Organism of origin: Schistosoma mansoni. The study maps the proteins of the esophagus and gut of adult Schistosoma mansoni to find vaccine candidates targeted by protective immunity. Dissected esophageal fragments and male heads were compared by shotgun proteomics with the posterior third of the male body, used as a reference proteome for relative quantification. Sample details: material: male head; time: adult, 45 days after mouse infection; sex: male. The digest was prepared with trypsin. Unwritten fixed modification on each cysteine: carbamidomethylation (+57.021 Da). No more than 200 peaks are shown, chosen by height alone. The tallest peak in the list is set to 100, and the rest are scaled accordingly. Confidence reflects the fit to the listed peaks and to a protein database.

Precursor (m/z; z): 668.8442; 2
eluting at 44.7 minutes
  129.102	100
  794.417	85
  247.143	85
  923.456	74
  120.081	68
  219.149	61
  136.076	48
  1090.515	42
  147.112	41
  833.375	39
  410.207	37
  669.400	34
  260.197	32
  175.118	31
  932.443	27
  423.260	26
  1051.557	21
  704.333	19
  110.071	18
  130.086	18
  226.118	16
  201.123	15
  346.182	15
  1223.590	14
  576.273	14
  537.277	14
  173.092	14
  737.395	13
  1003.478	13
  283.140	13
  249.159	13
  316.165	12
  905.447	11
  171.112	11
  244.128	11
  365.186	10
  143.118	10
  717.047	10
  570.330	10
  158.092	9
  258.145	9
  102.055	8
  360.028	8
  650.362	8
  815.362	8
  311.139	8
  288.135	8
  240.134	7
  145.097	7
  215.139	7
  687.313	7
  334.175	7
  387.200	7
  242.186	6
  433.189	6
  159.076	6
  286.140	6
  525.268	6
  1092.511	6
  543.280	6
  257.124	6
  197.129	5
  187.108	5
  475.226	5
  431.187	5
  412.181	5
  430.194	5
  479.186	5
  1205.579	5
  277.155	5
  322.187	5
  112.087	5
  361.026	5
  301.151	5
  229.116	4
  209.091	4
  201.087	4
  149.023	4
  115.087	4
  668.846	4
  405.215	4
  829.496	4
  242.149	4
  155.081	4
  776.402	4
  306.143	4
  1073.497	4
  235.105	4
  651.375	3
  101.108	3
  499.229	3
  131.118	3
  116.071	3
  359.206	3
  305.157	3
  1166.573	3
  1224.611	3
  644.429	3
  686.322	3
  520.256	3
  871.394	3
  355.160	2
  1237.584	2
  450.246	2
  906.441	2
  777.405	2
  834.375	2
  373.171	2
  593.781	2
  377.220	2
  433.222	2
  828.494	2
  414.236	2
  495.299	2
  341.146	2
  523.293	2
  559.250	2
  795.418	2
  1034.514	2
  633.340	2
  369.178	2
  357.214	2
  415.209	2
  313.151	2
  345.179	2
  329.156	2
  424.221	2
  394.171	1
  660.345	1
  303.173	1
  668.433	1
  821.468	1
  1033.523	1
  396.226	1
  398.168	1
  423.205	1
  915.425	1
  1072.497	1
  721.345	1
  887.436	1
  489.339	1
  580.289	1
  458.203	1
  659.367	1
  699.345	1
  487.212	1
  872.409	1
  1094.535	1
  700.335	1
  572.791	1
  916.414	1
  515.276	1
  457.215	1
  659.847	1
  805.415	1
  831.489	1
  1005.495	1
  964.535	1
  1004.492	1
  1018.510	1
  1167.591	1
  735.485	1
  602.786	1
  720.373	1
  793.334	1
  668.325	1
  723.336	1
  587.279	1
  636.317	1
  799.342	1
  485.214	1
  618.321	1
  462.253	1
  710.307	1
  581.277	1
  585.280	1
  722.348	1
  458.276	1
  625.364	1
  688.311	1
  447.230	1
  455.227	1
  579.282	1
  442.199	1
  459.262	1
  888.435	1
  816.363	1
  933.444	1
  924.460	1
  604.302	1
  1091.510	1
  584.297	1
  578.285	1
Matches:
  IGDKEGSLSQFR	99%
PTMs: none
Molecular formula: C57H93N17O20
Calculated monoisotopic mass: 1335.6783 Da
Share of listed intensity explained: 30%
Bonds covered: 11 of 11
Species: Schistosoma mansoni
Neutral mass: 1335.674 Da
Identified fragments:
* 101.108 = K immonium
* 102.055 = E immonium
* 112.087 = R-NH3 immonium
* 120.081 = F immonium
* 143.118 = a2
* 158.092 = y1-NH3
* 171.112 = b2
* 175.118 = y1
* 258.145 = a3
* 286.140 = b3
* 301.151 = int. GDK
* 305.157 = y2-NH3
* 322.187 = y2
* 345.179 = int. GSLS
* 355.160 = int. DKE-H2O
* 373.171 = int. DKE
* 396.226 = b4-H2O
* 414.236 = b4
* 430.194 = int. GDKE
* 433.222 = y3-NH3
* 450.246 = y3
* 520.256 = y4-NH3
* 525.268 = b5-H2O
* 537.277 = y4
* 543.280 = b5
* 572.791 = b11-H2O²⁺
* 633.340 = y5-NH3
* 650.362 = y5
* 659.847 = precursor-H2O²⁺
* 668.846 = precursor²⁺
* 720.373 = y6-NH3
* 737.395 = y6
* 776.402 = y7-H2O
* 777.405 = y7-H2O iso1
* 794.417 = y7
* 795.418 = y7 iso1
* 887.436 = b9
* 888.435 = b9 iso1
* 905.447 = y8-H2O
* 923.456 = y8
* 924.460 = y8 iso1
* 1034.514 = y9-NH3
* 1051.557 = y9
* 1166.573 = y10
* 1205.579 = y11-H2O
* 1223.590 = y11
Likely co-fragmented peptide: VFSAVEQTEGNR (2+), giving b2 247.143, b3 334.175, y3 346.182, b4 405.215, y4 475.226, y5 576.273, y6 704.333, y7 833.375, y8 932.443, y9 1003.478, y10 1090.515, y11 1237.584